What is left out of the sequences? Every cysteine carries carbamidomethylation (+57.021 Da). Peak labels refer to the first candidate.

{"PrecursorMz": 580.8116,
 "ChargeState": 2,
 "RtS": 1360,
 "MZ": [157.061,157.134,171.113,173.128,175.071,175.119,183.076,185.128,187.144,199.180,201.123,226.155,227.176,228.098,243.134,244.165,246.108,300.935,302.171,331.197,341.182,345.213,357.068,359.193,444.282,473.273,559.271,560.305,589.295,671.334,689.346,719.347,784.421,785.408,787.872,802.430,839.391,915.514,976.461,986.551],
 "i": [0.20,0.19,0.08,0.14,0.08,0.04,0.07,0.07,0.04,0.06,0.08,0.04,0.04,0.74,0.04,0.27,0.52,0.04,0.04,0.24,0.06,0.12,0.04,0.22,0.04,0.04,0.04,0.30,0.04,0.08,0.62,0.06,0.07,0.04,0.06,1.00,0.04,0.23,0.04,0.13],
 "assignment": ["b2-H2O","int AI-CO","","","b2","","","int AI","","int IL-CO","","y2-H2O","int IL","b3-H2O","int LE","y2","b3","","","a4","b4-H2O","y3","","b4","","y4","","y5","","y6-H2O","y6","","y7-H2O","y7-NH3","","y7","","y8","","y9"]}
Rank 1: SSAILESQTPK, probability 99%
Calculated monoisotopic mass: 1159.6085 Da | Precursor error: +0.2 ppm | Bond coverage: 8 of 10 | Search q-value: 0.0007 | Neutral mass: 1159.609 Da

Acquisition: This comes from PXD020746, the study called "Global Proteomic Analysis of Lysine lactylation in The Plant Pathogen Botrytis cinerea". Sample conditions: organism: Botrytis cinerea; strain: B05.10; material: mycelium; genotype: wild type; medium: YEPD; extract: anti-lactyllysine enriched tryptic peptides. The protease here was trypsin. Mass spectrometer: Q Exactive HF. Fragmentation method: HCD.